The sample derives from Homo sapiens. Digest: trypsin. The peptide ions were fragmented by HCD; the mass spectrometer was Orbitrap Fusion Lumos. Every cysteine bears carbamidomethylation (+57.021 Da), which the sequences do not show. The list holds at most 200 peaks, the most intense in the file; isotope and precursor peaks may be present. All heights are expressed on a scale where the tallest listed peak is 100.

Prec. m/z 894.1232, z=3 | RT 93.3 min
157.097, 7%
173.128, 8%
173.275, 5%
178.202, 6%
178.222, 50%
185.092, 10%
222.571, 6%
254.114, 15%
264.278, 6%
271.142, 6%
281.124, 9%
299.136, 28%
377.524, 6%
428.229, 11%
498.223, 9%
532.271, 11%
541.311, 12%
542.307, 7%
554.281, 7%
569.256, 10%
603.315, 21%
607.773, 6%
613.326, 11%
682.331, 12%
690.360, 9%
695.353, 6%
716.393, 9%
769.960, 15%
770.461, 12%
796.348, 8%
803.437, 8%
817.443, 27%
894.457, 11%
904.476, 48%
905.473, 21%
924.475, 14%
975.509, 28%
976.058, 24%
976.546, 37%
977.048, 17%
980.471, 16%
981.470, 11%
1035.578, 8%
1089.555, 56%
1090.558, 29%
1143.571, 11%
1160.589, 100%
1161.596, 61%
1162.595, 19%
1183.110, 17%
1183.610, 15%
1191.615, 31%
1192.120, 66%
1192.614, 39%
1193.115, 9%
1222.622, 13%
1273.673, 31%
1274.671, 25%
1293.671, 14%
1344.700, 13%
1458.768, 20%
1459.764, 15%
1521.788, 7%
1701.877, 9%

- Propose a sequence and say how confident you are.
  GGPSPGDVEAIK(+114.04)NAIANASTLAEVER 99%

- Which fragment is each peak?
  PS-CO internal (157.097); PS internal (185.092); a4 (271.142); b4-H2O (281.124); b4 (299.136); K(+114.04)NA internal (428.229); PGDVE internal (498.223); y4 (532.271); AIK(+114.04)N internal (541.311); PGDVEA internal (569.256); y5 (603.315); y6 (716.393); b9 (796.348); y7 (817.443); y8 (904.476); y8 M+1 (905.473); y9 (975.509); b11 (980.471); b11 M+1 (981.470); y10 (1089.555); y10 M+1 (1090.558); y11-NH3 (1143.571); y11 (1160.589); y11 M+1 (1161.596); y11 M+2 (1162.595); y22-NH3²⁺ (1183.110); y22-NH3²⁺ M+1 (1183.610); y22²⁺ (1191.615); y22²⁺ M+1 (1192.120); y22²⁺ M+2 (1192.614); y22²⁺ M+3 (1193.115); b12 (1222.622); y12 (1273.673); y12 M+1 (1274.671); y13 (1344.700); y14 (1458.768); y14 M+1 (1459.764)